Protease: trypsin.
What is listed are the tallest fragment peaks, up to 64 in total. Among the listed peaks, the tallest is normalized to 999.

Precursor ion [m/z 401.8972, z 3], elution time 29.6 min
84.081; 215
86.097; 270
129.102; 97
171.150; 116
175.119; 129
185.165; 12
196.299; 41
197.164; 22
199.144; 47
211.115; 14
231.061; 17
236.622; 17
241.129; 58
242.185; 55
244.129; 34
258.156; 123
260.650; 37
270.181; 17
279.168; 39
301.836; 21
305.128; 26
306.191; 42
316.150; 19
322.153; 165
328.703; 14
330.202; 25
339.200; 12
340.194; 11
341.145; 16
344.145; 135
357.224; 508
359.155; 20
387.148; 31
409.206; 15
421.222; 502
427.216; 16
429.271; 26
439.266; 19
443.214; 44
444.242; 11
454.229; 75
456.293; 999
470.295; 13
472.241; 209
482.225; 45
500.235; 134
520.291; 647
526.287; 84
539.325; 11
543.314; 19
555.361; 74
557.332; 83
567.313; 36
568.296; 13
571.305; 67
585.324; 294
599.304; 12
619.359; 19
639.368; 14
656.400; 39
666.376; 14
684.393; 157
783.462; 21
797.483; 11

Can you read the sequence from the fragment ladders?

Converting the precursor at m/z 401.8972 (3+) to neutral mass gives 1202.670 Da.

y series, C-terminal end first, starting from the mass of water plus a proton (19.018):
y1 175.119: +156.101 = R
y2 322.153: +147.034 = M(+15.99)
y3 421.222: +99.069 = V
y4 520.291: +99.069 = V
y5 619.359: +99.068 = V
From the final y ion to the whole peptide (MH+): 584.32 = a gap that this step does not resolve

Reading from the N-terminal end, the b series starts at a proton (1.007):
b2 242.185: +241.178 = a gap consistent with K + L/I
b4 472.241: +230.056 = maybe D + D
b5 585.324: +113.083 = L/I
b6 684.393: +99.069 = V
b7 783.462: +99.069 = V
How far from the last b ion to MH+ minus water? 402.20 = a gap that this step does not resolve

Result: <241.178><230.056>LVVVM(ox)R, incomplete where a mass is shown. L = Leu or Ile.

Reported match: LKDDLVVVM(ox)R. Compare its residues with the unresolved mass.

241.178 Da is LK, whose residues add up to 241.179.
230.056 Da is DD, whose residues add up to 230.054.
Its calculated mass is 1202.669 Da, and the precursor gives 1202.670.

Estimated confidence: confident, 99%
Marked peaks: imm. K-NH3 84.081 | imm. L/I 86.097 | internal VV-CO 171.150 | y_1 175.119 | internal VV 199.144 | y_3 2+ 211.115 | internal DD 231.061 | b_4 2+ 236.622 | b_2 242.185 | internal KD 244.129 | y_2-CH4SO 258.156 | y_4 2+ 260.650 | y_2-NH3 305.128 | y_2 322.153 | b_3-H2O 339.200 | internal DDL 344.145 | y_3-CH4SO 357.224 | internal KDD 359.155 | y_3 421.222 | internal DDLV 443.214 | a_4 444.242 | b_4-H2O 454.229 | y_4-CH4SO 456.293 | b_4 472.241 | y_4 520.291 | y_5-CH4SO 555.361 | a_5 557.332 | b_5-H2O 567.313 | b_5-NH3 568.296 | b_5 585.324 | y_5 619.359 | a_6 656.400 | b_6-H2O 666.376 | b_6 684.393 | b_7 783.462